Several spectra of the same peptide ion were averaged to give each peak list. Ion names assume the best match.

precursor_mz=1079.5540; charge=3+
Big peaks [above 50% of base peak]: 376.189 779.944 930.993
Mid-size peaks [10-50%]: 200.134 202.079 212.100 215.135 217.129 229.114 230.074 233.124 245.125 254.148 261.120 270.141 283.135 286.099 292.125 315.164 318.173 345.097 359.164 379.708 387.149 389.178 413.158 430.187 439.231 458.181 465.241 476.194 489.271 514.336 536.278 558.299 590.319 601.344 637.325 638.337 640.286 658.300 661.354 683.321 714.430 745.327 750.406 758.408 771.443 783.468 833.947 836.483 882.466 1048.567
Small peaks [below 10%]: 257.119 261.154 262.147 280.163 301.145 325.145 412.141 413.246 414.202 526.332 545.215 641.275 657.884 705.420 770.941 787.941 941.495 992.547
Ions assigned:
  261.15 y_2
  318.17 y_3
  465.24 y_4
  233.12 y_4^2+
  536.28 y_5
  637.33 y_6
  750.41 y_7
  1048.57 y_10
  833.95 y_15^2+
  882.47 y_16^2+
  930.99 y_17^2+
  476.19 b_5
  301.15 y_3-NH3
  286.10 b_3-H2O
  387.15 b_4-H2O
  458.18 b_5-H2O
  545.22 b_6-H2O
  658.30 b_7-H2O
  745.33 b_8-H2O
  430.19 int(NSDL)
  439.23 int(PPPF)
  638.34 y_6 13C
Interpretation: DSTTASLSLANSDLPPPFFNLGQLITAFGNK
Confidence in the match: 0.90
Other possibilities: none close
Formula: C146H226N36O47
Matched intensity: 37%
Backbone bonds with an ion: 11 of 30

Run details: The biological material was derived from Zea mays. The experiment used CID for fragmentation.